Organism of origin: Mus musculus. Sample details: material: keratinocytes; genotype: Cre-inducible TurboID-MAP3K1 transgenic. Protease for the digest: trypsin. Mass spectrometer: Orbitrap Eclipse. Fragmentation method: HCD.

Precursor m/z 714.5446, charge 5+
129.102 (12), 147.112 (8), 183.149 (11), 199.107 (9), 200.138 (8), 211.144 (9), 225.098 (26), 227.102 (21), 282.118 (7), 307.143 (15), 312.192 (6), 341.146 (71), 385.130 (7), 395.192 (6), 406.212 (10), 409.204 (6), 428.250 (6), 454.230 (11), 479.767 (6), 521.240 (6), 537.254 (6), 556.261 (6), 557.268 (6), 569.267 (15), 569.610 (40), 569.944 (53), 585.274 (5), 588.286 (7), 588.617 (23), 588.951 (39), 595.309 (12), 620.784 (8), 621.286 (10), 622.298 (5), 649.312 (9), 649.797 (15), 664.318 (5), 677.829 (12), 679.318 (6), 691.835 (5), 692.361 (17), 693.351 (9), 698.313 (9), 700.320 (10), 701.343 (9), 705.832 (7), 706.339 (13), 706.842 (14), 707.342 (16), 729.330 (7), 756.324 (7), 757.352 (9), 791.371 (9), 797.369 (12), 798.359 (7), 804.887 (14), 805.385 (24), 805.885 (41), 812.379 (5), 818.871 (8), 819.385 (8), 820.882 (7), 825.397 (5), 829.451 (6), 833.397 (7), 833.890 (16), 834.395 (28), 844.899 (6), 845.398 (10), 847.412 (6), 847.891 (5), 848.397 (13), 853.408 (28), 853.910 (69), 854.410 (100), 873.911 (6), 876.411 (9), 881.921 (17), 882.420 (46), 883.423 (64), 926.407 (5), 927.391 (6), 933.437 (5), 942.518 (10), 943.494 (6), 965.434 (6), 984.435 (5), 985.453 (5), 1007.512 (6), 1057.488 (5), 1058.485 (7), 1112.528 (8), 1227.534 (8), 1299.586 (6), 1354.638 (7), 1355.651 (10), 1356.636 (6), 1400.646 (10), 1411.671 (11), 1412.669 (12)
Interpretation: SHC[Carbamidomethyl]IAEVEKDAIPENLPPLTAD[Carbamidomethyl]FAEDKDVC[Carbamidomethyl]K (prob. 15%); SHC[Carbamidomethyl]IAEVEKDAIPE[Carbamidomethyl]NLPPLTADFAEDKDVC[Carbamidomethyl]K (prob. 10%)
These differ only in where the modification sits.
Precursor neutral mass: 3567.687 Da
Ion assignments, assuming the first: 129.102 [y1-H2O], 147.112 [y1], 225.098 [b2], 307.143 [y2], 385.130 [b3], 406.212 [y3], 521.240 [y4], 556.261 [y9 2+], 585.274 [b10 2+], 588.286 [y15 3+], 620.784 [b11 2+], 621.286 [b11 2+ iso1], 797.369 [b7], 833.397 [y14 2+], 847.412 [b15 2+], 881.921 [y15 2+], 926.407 [b8]